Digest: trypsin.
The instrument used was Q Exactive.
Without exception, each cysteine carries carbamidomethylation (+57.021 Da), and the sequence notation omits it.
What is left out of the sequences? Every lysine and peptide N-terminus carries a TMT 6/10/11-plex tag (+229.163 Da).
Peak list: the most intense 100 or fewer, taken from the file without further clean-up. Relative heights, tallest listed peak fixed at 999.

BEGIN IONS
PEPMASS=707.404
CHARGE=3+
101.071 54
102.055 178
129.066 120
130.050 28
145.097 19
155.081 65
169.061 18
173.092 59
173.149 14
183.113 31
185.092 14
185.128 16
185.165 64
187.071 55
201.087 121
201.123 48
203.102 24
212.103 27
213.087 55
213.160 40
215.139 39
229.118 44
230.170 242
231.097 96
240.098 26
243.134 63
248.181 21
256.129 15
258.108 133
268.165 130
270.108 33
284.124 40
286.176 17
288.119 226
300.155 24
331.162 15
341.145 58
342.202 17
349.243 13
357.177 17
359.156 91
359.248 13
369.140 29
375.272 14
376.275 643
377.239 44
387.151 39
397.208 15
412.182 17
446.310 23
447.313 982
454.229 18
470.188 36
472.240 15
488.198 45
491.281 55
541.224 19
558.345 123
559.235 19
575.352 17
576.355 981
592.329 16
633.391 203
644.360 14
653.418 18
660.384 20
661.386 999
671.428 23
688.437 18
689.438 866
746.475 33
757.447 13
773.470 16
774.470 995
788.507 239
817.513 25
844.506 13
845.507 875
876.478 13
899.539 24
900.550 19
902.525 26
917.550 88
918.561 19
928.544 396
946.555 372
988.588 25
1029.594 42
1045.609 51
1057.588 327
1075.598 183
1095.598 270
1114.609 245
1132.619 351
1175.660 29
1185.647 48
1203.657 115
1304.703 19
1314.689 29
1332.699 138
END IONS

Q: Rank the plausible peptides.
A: FNGILATEGAEVLEAK (99%)

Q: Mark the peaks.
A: 376.275 y1; 447.313 y2; 576.355 y3; 689.438 y4; 788.507 y5; 917.550 y6; 988.588 y7; 1045.609 y8; 377.239 b1; 491.281 b2; 661.386 b4; 774.470 b5; 845.507 b6; 946.555 b7; 1075.598 b8; 1132.619 b9; 1203.657 b10; 1332.699 b11; 359.248 y1-NH3; 558.345 y3-H2O; 671.428 y4-H2O; 899.539 y6-H2O; 644.360 b4-NH3; 757.447 b5-NH3; 928.544 b7-H2O; 1057.588 b8-H2O; 1114.609 b9-H2O; 1185.647 b10-H2O; 1314.689 b11-H2O; 349.243 a1; 633.391 a4; 746.475 a5; 817.513 a6; 918.561 a7; 1175.660 a10; 1304.703 a11; 101.071 internal GA-CO; 129.066 internal GA; 145.097 internal AT-CO; 155.081 internal AT-H2O; 169.061 internal EG-H2O; 173.092 internal AT; 185.128 internal LA; 185.165 internal VL-CO; 187.071 internal EG; 201.087 internal AE; 201.123 internal EV-CO; 203.102 internal TE-CO; 213.087 internal TE-H2O; 213.160 internal VL; 215.139 internal LE-CO; 229.118 internal EV; 231.097 internal TE; 240.098 internal EGA-H2O; 243.134 internal LE; 258.108 internal EGA; 268.165 internal LAT-H2O; 270.108 internal TEG-H2O; 286.176 internal LAT; 288.119 internal TEG; 300.155 internal AEV; 342.202 internal EVL; 357.177 internal GAEV; 359.156 internal ATEG; 387.151 internal EGAE; 102.055 imm(E); 230.170 tag ion; 900.550 y6-H2O M+1